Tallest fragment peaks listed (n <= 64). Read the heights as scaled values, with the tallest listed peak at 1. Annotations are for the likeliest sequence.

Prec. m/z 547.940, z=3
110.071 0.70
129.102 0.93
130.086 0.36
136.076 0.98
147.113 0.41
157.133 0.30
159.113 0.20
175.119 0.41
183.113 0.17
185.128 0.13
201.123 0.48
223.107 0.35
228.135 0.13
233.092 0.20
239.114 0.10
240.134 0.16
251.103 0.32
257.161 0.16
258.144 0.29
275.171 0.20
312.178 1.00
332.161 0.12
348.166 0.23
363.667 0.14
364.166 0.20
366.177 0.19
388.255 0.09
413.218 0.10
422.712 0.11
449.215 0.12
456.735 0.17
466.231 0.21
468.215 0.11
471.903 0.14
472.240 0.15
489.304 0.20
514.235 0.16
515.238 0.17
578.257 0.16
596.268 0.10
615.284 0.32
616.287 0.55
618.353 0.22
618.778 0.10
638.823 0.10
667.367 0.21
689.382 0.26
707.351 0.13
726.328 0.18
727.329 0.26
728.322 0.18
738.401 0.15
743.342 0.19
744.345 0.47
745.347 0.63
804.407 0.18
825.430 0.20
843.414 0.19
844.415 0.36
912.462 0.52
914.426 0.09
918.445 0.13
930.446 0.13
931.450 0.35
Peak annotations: {"147.113": "y1", "275.171": "y2", "388.255": "y3", "489.304": "y4", "689.382": "y6", "804.407": "y7", "918.445": "y8", "638.823": "y11^2", "707.351": "y12^2", "471.903": "y12^3", "366.177": "b3", "596.268": "b5", "129.102": "y1-18", "130.086": "y1-17", "257.161": "y2-18", "258.144": "y2-17", "348.166": "b3-18", "449.215": "b4-18", "578.257": "b5-18", "468.215": "b8-18^2", "618.778": "b11-18^2", "201.123": "a2", "472.240": "internal ETLQ", "110.071": "H immonium"}
Candidate: EVHTEKNDAETLQK, confident
Calculated mass: 1640.8006 Da
Share of listed intensity explained: 35%
Bond coverage: 10 of 13
From protein: Non-SMC condensin I complex, subunit G (Ncapg, E9PWG6)
Residues: 544-557
Protein's organism: Mus musculus
Observed mass: 1640.798 Da
Order not shown by the fragments: E1-V2, T4-E5, A9-E10
Looks chimeric with: ALSSAGQHVAR [z=2] - y1 175.119, b2 185.128, y6 667.367, y7 738.401, y8 825.430, y9 912.462

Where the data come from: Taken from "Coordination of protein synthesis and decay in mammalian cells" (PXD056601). The sample was taken from Mus musculus. Digestion was done with trypsin. MS/MS on Orbitrap Exploris 480, fragmentation by HCD.